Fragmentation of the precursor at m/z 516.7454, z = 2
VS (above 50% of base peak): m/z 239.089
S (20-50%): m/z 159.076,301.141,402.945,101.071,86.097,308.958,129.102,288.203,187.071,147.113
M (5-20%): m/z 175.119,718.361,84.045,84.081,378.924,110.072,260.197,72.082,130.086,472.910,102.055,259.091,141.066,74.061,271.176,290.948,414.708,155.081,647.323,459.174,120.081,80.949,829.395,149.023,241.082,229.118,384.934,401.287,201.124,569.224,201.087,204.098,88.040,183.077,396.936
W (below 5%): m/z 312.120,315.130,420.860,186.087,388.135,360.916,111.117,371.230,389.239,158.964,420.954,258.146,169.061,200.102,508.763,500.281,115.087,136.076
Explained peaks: 147.113 is y1 +K | 260.197 is y2 +I | 389.239 is y3 +E | 647.323 is y5 +EE | 718.361 is y6 +A | 187.071 is b2 +DA | 315.130 is b3 +Q | 129.102 is y1-H2O | 130.086 is y1-NH3 | 371.230 is y3-H2O | 829.395 is y7-NH3 | 414.708 is y7-H2O++ | 169.061 is b2-H2O | 88.040 is a1 | 159.076 is a2 | 388.135 is int(EEE) | 459.174 is int(AEEE) | 84.045 is imm. E-H2O | 84.081 is imm. K-NH3 | 86.097 is imm. L/I | 101.071 is imm. Q | 102.055 is imm. E
Suggested sequence: DAQAEEEIK (prob. 99%)
Elemental formula: C42H69N11O19; Share of listed intensity explained: 40%; Backbone bonds with an ion: 6 of 8

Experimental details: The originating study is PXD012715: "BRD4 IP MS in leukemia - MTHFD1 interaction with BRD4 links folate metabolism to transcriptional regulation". The origin of the sample is Homo sapiens. enzyme=trypsin. How were the spectra acquired? On Q Exactive, using HCD.